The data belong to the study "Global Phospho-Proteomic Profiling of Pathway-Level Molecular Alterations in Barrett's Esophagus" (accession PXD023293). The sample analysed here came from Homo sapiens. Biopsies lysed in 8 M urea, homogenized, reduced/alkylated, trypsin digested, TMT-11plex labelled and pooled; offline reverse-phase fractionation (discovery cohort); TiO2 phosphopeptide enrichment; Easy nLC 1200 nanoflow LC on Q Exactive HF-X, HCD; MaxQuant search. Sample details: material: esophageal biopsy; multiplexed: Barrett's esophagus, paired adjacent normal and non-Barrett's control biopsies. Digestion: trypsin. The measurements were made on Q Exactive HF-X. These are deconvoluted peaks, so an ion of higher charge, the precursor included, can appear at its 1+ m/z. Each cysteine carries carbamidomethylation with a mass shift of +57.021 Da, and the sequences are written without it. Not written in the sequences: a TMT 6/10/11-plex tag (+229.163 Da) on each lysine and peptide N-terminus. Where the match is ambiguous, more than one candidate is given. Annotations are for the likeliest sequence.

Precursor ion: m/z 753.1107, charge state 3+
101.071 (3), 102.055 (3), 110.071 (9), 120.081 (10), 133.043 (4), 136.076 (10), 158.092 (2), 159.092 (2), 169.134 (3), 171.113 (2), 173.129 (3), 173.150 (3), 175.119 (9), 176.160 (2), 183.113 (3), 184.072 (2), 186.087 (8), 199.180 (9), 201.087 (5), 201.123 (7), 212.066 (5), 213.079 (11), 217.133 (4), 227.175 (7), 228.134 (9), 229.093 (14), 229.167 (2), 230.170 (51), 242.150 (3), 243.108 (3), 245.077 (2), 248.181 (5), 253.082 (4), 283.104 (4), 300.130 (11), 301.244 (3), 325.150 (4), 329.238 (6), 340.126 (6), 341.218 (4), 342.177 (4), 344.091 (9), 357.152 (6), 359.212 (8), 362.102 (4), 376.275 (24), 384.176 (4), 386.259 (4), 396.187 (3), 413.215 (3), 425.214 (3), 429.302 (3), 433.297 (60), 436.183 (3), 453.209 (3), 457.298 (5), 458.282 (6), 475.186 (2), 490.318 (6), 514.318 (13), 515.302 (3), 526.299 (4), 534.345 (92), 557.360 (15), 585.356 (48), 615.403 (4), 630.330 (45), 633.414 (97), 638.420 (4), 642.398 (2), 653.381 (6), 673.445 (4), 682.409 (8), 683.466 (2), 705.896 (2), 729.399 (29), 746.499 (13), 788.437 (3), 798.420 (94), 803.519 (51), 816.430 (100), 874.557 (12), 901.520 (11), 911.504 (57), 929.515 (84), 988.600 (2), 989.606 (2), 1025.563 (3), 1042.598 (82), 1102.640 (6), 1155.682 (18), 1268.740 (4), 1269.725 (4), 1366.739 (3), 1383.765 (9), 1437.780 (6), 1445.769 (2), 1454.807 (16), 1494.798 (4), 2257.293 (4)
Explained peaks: 376.275 -> y1, 433.297 -> y2, 534.345 -> y3, 633.414 -> y4, 746.499 -> y5, 803.519 -> y6, 874.557 -> y7, 988.600 -> y8, 1102.640 -> y9, 359.212 -> b1, 458.282 -> b2, 515.302 -> b3, 630.330 -> b4, 729.399 -> b5, 816.430 -> b6, 929.515 -> b7, 1042.598 -> b8, 1155.682 -> b9, 1269.725 -> b10, 1383.765 -> b11, 1454.807 -> b12, 615.403 -> y4-H2O, 798.420 -> b6-H2O, 911.504 -> b7-H2O, 1366.739 -> b11-NH3, 1437.780 -> b12-NH3, 1494.798 -> b13-NH3, 788.437 -> a6, 901.520 -> a7, 158.092 -> internal NA-CO, 171.113 -> internal GI, 173.129 -> internal SI-CO, 183.113 -> internal SI-H2O, 186.087 -> internal NA, 199.180 -> internal IL-CO, 201.123 -> internal SI, 227.175 -> internal IL, 228.134 -> internal IN, 229.093 -> internal NN, 242.150 -> internal AGI, 243.108 -> internal NAG, 300.130 -> internal NNA, 341.218 -> internal LIN, 342.177 -> internal INN, 357.152 -> internal NNAG, 413.215 -> internal INNA, 102.055 -> immonium E, 230.170 -> whole tag, 989.606 -> y8+i
Top hit: EVGDVSILINNAGIVTGK
Posterior probability: 99%
Monoisotopic mass: 2256.3095 Da | Error: +0.3 ppm | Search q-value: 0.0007 | Source protein: Epidermal retinol dehydrogenase 2 (SDR16C5, Q8N3Y7) | Location: 115-132 | Neutral mass: 2256.310 Da | Residues the ladder does not order: none